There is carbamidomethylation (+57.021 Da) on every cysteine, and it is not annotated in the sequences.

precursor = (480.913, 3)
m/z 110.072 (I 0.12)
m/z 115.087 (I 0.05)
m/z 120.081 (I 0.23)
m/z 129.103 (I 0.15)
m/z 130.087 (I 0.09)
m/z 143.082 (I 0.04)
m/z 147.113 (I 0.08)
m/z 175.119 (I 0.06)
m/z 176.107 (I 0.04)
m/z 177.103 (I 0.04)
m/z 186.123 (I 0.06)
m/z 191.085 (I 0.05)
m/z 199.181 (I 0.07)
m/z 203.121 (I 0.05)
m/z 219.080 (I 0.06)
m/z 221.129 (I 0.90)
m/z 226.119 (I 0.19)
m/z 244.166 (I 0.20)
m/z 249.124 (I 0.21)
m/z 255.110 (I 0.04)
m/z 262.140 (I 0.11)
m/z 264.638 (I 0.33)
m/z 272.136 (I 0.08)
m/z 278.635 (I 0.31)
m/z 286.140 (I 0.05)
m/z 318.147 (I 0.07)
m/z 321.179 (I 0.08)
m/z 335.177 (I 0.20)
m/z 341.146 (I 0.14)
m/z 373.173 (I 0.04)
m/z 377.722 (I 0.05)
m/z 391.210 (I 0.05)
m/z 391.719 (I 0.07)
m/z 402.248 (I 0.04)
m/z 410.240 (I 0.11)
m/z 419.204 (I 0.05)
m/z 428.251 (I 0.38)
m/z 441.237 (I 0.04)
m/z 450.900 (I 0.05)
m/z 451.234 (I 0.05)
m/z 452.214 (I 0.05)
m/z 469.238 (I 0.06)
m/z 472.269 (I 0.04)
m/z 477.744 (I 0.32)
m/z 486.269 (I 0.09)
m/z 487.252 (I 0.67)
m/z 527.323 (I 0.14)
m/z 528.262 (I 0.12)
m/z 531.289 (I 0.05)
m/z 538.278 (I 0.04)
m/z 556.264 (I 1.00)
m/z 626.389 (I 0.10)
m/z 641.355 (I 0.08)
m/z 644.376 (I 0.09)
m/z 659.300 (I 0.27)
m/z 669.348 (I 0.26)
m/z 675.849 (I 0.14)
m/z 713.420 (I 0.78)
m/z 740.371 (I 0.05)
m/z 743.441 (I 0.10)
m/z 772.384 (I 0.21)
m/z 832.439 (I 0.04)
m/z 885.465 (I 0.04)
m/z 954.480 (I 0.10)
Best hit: DRFHLLGDPQN(deam)K
Assignment confidence: 95%
Modifications: deamidation on N11 | Elemental formula: C63H97N19O20 | Theoretical neutral mass: 1439.7157 Da | Bond coverage: 8 of 11 | Protein match: Sialic acid-binding Ig-like lectin 12 (SIGLEC12, Q96PQ1) | Position in protein: 91-102 | Species: Homo sapiens | Precursor neutral mass: 1439.717 Da | Stretches of unproven order: D1-R2, G7-D8, P9-Q10
Identified fragments: 110.07 = immonium H; 120.08 = immonium F; 129.10 = y1-H2O; 130.09 = y1-NH3; 147.11 = y1; 226.12 = internal PQ; 255.11 = b2-NH3; 262.14 = y2; 272.14 = b2; 278.64 = b4^2+; 286.14 = internal LGD; 335.18 = b5^2+; 341.15 = internal DPQ; 373.17 = y3-NH3; 391.21 = a3; 391.72 = b6^2+; 419.20 = b3; 441.24 = internal RFH; 469.24 = y4-H2O; 477.74 = b8^2+; 487.25 = y4; 556.26 = b4; 641.36 = a5; 659.30 = y6; 669.35 = b5; 772.38 = y7; 885.47 = y8; 954.48 = b8

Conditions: This sample is of Homo sapiens origin. The proteins had been digested by trypsin. Fragmentation was carried out by HCD.